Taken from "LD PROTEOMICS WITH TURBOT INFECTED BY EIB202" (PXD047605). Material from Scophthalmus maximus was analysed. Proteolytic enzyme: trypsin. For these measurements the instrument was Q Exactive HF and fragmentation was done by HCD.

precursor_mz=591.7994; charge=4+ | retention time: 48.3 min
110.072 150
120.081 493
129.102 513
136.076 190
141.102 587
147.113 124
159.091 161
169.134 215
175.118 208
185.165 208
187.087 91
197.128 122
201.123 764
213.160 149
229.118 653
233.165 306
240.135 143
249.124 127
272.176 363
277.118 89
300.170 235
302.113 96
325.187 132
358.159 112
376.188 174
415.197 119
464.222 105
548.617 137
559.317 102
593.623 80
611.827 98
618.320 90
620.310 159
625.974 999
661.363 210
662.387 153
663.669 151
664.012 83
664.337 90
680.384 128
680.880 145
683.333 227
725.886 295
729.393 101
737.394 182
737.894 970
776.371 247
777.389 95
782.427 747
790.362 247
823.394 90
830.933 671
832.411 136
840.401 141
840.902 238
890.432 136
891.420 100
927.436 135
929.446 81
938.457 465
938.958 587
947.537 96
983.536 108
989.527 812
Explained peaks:
110.072	imm. H
120.081	imm. F
159.091	imm. W
175.118	y1
201.123	a2
229.118	b2
325.187	internal PVQ
376.188	b3
464.222	y9 2+
593.623	y16 3+
618.320	y6
625.974	y17 3+
663.669	y18 3+
683.333	y13 2+
776.371	y14 2+
790.362	y8
840.401	y15 2+
840.902	y15 2+ iso1
927.436	y9
929.446	y17-H2O 2+
938.457	y17 2+
938.958	y17 2+ iso1
Hits:
1. VEFLPVQWHTSLHGDATGVDR: 99%
Modifications: none | Monoisotopic mass: 2363.1658 Da | Error: +1.1 ppm | Share of listed intensity explained: 40% | Bonds covered: 11 of 20 | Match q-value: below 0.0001 | Observed mass: 2363.168 Da | Order taken from the database: V1-E2, H9-L12, G14-D15, A16-D20